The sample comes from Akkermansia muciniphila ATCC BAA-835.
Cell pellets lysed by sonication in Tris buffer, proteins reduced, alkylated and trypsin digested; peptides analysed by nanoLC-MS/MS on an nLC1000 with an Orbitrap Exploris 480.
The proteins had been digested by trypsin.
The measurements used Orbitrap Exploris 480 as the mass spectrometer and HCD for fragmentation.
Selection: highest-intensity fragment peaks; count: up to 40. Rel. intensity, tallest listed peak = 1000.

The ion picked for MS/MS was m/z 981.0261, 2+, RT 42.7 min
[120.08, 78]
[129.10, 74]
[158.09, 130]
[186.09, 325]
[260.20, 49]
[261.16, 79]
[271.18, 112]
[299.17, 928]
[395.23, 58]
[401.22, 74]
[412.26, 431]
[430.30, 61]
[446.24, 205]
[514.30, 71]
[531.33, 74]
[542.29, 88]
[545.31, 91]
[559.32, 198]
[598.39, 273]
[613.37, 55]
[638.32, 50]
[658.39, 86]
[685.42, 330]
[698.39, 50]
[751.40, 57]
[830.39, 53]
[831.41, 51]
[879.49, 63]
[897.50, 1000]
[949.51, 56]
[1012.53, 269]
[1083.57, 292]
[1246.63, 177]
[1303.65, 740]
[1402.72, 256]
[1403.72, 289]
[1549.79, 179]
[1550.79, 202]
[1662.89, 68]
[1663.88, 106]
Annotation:
y2 +LK	260.20
y4 +GL	430.30
y6 +PA	598.39
y7 +S	685.42
y9 +PD	897.50
y10 +D	1012.53
y11 +A	1083.57
y12 +Y	1246.63
y13 +G	1303.65
y14 +V	1402.72
y15 +F	1549.79
b2 +NA	186.09
b3 +I	299.17
b4 +L	412.26
b5 +F	559.32
b6 +V	658.39
b9 +GYA	949.51
y1-H2O	129.10
y9-H2O	879.49
b4-NH3	395.23
b7-NH3	698.39
a2	158.09
a3	271.18
a5	531.33
internal LF	261.16
F immonium	120.08
y14 iso1	1403.72
y15 iso1	1550.79
Proposed sequence: NAILFVGYADPDSPAGLLK (confidence 99%)
Elemental formula: C91H141N21O27
Monoisotopic mass: 1960.0306 Da
Matched intensity: 88%
Bonds covered: 13 of 18
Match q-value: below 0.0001
Source protein: Beta-lactamase domain protein (Amuc_1883, B2UN86)
Residues: 350-368